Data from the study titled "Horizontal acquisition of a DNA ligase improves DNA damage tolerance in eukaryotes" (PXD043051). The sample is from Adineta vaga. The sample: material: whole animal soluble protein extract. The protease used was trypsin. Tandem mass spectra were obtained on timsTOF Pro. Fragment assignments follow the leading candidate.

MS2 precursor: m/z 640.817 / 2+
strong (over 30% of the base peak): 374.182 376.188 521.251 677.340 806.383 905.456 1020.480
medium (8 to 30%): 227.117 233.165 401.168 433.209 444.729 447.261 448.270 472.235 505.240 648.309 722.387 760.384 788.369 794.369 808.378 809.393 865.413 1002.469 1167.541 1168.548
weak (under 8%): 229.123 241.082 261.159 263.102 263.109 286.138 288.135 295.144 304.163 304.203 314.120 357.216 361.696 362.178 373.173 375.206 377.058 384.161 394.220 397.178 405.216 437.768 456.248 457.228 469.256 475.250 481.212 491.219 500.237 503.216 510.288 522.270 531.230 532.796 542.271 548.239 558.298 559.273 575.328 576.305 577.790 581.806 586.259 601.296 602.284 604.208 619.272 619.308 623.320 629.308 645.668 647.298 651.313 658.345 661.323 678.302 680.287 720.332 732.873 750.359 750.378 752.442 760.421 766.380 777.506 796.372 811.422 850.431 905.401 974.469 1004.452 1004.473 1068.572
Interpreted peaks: y2 (227.117); a2 (233.165); b2 (261.159); int FD (263.102); int VEG (286.138); int FF (295.144); int GVF (304.163); y3 (374.182); b3 (376.188); int DVEG (401.168); int EGVF (433.209); a4 (447.261); b4 (475.250); y4 (521.251); b6 (661.323); y6 (677.340); b7 (760.384); y7-H2O (788.369); y7 (806.383); y8 (905.456); y9-H2O (1002.469); y9 (1020.480); y10 (1167.541); y10+i (1168.548)
Best candidate: LFDVEGVFFAH (confidence 0.99)
PTMs: none
Molecular formula: C63H85N13O16
Calculated mass: 1279.6237 Da
Explained intensity: 61%
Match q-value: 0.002
Peptide ends: one end was not made by the enzyme
Residues whose order the peaks leave open: A10-H11